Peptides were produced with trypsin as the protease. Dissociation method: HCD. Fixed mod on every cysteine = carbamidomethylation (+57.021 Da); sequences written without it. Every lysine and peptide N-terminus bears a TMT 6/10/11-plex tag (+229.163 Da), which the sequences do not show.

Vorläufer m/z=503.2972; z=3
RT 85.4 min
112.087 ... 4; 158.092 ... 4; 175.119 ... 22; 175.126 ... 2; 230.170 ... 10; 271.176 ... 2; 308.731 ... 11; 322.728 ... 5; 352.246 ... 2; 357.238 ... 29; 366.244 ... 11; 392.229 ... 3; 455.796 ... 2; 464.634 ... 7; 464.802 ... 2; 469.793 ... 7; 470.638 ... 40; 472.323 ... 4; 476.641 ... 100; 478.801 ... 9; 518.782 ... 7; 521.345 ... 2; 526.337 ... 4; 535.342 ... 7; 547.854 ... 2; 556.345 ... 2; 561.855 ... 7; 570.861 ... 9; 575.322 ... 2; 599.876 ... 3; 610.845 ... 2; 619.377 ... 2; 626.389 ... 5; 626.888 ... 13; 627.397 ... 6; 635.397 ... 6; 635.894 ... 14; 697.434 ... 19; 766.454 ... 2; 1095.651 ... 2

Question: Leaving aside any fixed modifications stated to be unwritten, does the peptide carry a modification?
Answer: Yes, list phosphorylation on S3.

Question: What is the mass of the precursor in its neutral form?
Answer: It comes to 1506.870 Da, via (m/z − 1.00728) × 3.

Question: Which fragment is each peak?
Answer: 175.12 y1 +R, 472.32 y4 +LAL, 697.43 y6 +PQ, 322.73 b2^2 +GK, 518.78 b5^2 +S(ph)PQ, 575.32 b6^2 +L, 610.85 b7^2 +A, 158.09 y1-NH3, 271.18 y2-NH3, 766.45 y7-H3PO4, 357.24 b3-H3PO4^2, 469.79 b5-H3PO4^2, 526.34 b6-H3PO4^2, 561.86 b7-H3PO4^2, 470.64 prec-H3PO4^3, 112.09 immonium R-NH3, 230.17 cleaved tag

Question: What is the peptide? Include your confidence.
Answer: GKS(ph)PQLALR
Certainty: 0.99

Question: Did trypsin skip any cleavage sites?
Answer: After K2; 1 in total.